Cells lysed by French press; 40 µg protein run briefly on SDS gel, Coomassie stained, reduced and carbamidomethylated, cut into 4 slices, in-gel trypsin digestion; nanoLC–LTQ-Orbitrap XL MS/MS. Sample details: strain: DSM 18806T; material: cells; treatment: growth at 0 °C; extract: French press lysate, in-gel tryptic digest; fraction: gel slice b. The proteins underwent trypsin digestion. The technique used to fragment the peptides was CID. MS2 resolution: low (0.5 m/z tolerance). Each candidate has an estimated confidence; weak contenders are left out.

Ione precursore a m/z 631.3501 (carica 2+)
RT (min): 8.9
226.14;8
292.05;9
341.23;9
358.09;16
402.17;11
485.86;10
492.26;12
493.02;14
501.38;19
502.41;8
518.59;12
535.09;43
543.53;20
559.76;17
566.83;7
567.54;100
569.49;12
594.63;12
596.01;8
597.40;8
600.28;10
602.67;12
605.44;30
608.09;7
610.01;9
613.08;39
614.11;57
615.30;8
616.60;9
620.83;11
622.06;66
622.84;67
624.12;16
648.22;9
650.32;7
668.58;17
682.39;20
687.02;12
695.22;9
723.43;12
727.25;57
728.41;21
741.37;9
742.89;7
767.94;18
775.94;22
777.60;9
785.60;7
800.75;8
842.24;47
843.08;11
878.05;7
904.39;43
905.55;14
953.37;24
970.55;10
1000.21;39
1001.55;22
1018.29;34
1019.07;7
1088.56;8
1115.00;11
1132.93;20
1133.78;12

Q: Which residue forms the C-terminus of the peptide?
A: Lysine [K].

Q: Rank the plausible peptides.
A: KYQDIGAKNPK (prob. 0.99)

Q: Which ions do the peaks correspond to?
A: y10(2+) (567.54), p-H2O(2+) (622.06), y7 (727.25), y6 (614.11), y8 (842.24), b4 (535.09), b8 (904.39), b9 (1018.29), y9-NH3 (953.37), y7 13C (728.41), y3 (358.09), b8 13C (905.55), b6-H2O (687.02), y8 13C (843.08), b3-H2O (402.17), y9 (970.55), y9(2+) or y4 (485.86), b2 (292.05), b5 (648.22), y6 13C (615.30), y2-H2O (226.14)

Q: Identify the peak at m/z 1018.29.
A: m/z 1018.29 corresponds to b9, i.e. the first 9 residues (KYQDIGAKN), charge 1+.

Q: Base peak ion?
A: m/z 567.54: y10(2+), the last 10 residues (YQDIGAKNPK), charge 2+.